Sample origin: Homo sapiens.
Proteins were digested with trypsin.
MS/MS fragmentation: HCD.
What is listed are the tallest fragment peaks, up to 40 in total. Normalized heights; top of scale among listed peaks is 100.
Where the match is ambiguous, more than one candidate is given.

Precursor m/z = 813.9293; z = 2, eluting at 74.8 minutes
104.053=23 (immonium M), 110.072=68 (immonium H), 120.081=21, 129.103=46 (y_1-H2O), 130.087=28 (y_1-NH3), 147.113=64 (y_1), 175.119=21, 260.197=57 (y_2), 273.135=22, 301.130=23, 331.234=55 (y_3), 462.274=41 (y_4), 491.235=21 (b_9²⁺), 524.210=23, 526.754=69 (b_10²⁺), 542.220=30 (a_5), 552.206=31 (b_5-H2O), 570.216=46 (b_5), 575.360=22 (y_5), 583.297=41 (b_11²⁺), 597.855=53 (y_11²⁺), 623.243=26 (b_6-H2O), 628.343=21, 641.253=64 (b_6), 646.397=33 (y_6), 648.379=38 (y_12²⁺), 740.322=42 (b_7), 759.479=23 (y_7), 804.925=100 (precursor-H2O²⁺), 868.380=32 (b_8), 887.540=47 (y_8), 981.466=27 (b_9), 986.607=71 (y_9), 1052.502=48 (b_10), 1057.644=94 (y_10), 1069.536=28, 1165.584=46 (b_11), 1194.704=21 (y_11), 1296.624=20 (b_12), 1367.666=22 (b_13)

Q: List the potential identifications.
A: ESDTHAVQIALMALK
Confidence: 99%
Other contenders: none in contention